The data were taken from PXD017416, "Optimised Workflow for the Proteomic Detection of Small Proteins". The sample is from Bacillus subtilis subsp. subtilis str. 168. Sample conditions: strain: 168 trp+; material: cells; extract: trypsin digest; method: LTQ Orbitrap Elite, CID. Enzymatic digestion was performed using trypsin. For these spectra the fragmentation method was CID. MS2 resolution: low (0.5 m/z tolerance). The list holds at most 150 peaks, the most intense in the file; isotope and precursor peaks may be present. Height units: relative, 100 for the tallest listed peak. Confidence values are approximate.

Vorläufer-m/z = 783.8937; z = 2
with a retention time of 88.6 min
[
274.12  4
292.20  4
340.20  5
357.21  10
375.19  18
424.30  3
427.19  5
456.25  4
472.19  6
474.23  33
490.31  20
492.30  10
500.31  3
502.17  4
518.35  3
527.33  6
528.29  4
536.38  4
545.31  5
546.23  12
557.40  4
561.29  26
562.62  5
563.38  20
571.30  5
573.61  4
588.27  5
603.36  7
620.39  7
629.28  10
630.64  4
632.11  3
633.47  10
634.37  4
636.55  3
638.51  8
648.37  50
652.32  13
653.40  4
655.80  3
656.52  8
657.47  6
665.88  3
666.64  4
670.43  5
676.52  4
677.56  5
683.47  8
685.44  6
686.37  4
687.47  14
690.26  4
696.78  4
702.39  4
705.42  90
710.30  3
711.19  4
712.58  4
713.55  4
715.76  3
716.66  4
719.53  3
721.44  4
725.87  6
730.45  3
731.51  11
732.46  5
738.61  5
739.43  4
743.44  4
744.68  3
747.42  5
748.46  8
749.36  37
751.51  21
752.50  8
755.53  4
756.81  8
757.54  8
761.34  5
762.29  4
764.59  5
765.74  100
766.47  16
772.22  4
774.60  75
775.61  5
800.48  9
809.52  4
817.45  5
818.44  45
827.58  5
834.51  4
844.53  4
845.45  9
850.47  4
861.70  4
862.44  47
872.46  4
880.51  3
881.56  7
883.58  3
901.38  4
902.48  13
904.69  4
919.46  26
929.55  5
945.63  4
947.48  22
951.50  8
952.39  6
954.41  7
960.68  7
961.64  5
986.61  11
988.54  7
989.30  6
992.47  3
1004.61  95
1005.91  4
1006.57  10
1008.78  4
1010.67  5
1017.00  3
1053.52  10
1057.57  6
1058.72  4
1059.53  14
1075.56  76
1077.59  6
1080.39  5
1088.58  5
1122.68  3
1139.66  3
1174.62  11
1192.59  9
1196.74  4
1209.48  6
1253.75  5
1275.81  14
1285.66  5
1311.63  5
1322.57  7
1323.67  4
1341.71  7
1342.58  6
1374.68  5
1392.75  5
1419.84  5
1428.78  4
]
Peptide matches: {"[Carbamidomethyl]-FSTVAGELGSADTVR": 0.45, "something unlisted": 0.55}
Precursor neutral mass: 1565.773 Da
Explained peaks: 292.20 [b2+], 357.21 [y3-H2O+], 375.19 [b3-H2O+ or y3+], 474.23 [b4-H2O+ or y9++], 490.31 [y4+], 492.30 [b4+], 545.31 [b5-H2O+], 546.23 [b5-NH3+], 561.29 [y5+], 563.38 [b5+], 620.39 [b6+], 648.37 [y6+], 705.42 [y7+], 749.36 [b7+], 774.60 [precursor-H2O++], 800.48 [y8-H2O+], 818.44 [y8+], 844.53 [b8-H2O+], 862.44 [b8+], 919.46 [b9+], 947.48 [y9+], 988.54 [b10-H2O+], 1004.61 [y10+], 1006.57 [b10+], 1057.57 [y11-H2O+], 1058.72 [y11-H2O+ 13C], 1059.53 [b11-H2O+], 1075.56 [y11+], 1077.59 [b11+], 1174.62 [y12+], 1192.59 [b12+], 1275.81 [y13+], 1374.68 [b14-H2O+], 1392.75 [b14+]